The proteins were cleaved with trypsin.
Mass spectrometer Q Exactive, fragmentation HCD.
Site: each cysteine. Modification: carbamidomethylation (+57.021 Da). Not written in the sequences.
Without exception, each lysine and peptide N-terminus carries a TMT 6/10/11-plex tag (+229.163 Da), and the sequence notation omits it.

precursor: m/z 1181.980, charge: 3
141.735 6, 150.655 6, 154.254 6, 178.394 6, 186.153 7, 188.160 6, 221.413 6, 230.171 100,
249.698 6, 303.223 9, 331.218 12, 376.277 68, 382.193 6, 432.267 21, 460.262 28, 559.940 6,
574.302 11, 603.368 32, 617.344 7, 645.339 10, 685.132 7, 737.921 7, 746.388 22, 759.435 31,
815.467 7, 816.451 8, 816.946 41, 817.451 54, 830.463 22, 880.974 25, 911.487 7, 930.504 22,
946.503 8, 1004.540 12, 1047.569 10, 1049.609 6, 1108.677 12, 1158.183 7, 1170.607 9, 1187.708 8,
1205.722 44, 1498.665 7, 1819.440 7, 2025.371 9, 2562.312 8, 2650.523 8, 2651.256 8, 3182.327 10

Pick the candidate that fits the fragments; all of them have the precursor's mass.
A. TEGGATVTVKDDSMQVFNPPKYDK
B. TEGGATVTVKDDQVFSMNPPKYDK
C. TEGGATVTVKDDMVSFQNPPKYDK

Selected: B, TEGGATVTVKDDQVFSMNPPKYDK.

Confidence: confident
Assignments:
whole tag: 230.171
y1: 376.277
b12^2 13C: 817.451
y6: 1205.722
b12^2: 816.946
y6^2: 603.368
b11^2: 759.435
b2: 460.262
b13^2: 880.974
PPKYD internal: 830.463
b14^2: 930.504
b6: 746.388
a2: 432.267
b1: 331.218
y5: 1108.677
b4: 574.302
b16^2: 1047.569
b5: 645.339
a1: 303.223
b8: 946.503
y6-H2O: 1187.708
a5: 617.344